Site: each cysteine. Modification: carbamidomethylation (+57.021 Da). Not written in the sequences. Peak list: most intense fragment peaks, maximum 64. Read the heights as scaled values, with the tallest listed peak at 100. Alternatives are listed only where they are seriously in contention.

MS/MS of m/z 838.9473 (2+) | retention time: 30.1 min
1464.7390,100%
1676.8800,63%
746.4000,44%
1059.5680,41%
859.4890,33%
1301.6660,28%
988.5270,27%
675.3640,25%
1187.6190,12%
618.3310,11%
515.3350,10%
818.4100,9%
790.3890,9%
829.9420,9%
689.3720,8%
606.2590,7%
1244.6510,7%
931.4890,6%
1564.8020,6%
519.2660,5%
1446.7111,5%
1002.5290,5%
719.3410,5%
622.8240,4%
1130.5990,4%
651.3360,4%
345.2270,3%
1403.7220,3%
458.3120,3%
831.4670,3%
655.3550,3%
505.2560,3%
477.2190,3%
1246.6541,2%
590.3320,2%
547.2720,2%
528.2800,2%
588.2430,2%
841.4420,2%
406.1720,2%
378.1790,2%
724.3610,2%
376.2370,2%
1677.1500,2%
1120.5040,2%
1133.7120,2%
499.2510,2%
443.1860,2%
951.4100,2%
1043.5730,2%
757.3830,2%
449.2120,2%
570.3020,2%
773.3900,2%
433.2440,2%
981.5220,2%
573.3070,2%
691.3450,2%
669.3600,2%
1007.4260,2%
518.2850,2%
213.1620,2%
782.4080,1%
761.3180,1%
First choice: IVYGGGAAEIACGIAVR (99%)
Formula: C73H121N21O22S
Monoisotopic mass: 1675.8716 Da
Error: +5.0 ppm
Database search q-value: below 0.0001
Order not shown by the fragments: V16-R17
Ions assigned:
- 1464.7390: y15
- 1676.8800: p
- 746.4000: y7
- 1059.5680: y10
- 859.4890: y8
- 1301.6660: y14
- 988.5270: y9
- 675.3640: y6
- 1187.6190: y12
- 618.3310: b7
- 515.3350: y5
- 818.4100: b9
- 829.9420: p-H2O^2
- 689.3720: b8
- 1244.6510: y13
- 931.4890: b10
- 1446.7111: y15-H2O
- 1002.5290: b11
- 622.8240: y13^2
- 1130.5990: y11
- 651.3360: y14^2
- 345.2270: y3
- 1403.7220: b15
- 458.3120: y4
- 590.3320: a7
- 724.3610: y15-NH3^2
- 773.3900: y16-H2O^2
- 433.2440: b4
- 213.1620: b2
- 782.4080: y16^2

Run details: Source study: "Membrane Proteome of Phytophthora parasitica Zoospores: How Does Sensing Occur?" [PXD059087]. Source species: Phytophthora nicotianae. Digestion protease: trypsin. For these measurements the instrument was timsTOF Pro.